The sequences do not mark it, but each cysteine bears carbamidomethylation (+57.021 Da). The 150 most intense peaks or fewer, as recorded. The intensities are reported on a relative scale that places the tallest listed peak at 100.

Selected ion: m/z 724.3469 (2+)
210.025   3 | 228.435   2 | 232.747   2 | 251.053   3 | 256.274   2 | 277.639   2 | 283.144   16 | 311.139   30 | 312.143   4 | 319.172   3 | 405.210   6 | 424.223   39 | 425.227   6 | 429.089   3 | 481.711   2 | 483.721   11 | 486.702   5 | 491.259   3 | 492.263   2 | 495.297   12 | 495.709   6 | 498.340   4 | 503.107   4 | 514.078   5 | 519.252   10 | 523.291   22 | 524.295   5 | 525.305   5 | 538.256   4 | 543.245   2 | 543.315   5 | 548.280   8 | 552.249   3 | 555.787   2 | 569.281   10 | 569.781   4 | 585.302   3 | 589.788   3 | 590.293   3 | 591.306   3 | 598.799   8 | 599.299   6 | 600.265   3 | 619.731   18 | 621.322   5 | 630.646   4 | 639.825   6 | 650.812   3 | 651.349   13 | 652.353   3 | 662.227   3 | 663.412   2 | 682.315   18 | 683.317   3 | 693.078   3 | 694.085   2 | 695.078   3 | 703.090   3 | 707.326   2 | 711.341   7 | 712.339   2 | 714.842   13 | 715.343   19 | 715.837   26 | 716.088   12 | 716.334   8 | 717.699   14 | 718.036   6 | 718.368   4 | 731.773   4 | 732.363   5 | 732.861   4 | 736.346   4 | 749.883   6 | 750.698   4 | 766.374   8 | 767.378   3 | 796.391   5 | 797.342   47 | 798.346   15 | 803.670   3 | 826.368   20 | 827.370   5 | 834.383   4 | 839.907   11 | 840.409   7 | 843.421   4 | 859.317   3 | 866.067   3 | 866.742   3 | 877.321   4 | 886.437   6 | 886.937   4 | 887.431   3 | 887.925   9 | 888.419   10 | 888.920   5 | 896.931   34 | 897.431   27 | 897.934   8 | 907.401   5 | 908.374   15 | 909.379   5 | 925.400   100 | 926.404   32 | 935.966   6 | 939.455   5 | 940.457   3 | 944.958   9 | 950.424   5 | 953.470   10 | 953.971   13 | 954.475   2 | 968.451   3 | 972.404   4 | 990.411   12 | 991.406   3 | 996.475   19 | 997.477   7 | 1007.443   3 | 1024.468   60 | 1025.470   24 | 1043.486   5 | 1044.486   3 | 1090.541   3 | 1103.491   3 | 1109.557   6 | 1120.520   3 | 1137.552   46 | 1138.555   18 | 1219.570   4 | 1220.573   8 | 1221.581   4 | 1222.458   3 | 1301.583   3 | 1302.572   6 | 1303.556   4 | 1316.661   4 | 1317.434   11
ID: FYLVQDYNSGNK
Confidence: 99%
Modified residues: none
Theoretical neutral mass: 1446.6779 Da
Mass error: +0.9 ppm
Matched intensity: 52%
Measured neutral mass: 1446.679 Da
Peak identities:
| m/z | ion |
|---|---|
| 925.400 | y8 |
| 1024.468 | y9 |
| 797.342 | y7 |
| 1137.552 | y10 |
| 424.223 | b3 |
| 926.404 | y8 isotope |
| 311.139 | b2 |
| 715.837 | p-17^2+ |
| 1025.470 | y9 isotope |
| 523.291 | b4 |
| 715.343 | p-18^2+ |
| 1138.555 | y10 isotope |
| 682.315 | y6 |
| 283.144 | a2 |
| 798.346 | y7 isotope |
| 908.374 | y8-17 |
| 651.349 | b5 |
| 495.297 | a4 |
| 519.252 | y5 |
| 569.281 | y10^2+ |
| 716.334 | p-17^2+ isotope |
| 766.374 | b6 |
| 425.227 | b3 isotope |
| 405.210 | y4 |
| 1043.486 | b8 |
| 524.295 | b4 isotope |
| 909.379 | y8-17 isotope |
| 569.781 | y10^2+ isotope |
| 312.143 | b2 isotope |
| 652.353 | b5 isotope |
| 1007.443 | y9-17 |
| 683.317 | y6 isotope |
| 1120.520 | y10-17 |
| 1044.486 | b8 isotope |
| 1301.583 | b11 |
| 767.378 | b6 isotope |
| 650.812 | y11^2+ |

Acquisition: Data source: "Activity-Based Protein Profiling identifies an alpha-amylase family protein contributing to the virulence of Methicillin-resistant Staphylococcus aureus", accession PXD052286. Biological source: Staphylococcus aureus. Live cells labelled with biotinylated probes (2 µM) or DMSO, lysed in RIPA, streptavidin enrichment, on-bead trypsin digestion, C18 cleanup; nanoLC C18 60 min gradient, Orbitrap Exploris 480 DDA Top20; Proteome Discoverer 2.5. Sample conditions: strain: USA300 JE2; material: cells; medium: tryptic soy agar with 100 mM MgCl2; time: 24 h growth; extract: streptavidin enrichment of probe-labelled proteins. Protease used: trypsin. Fragmentation was carried out by CID.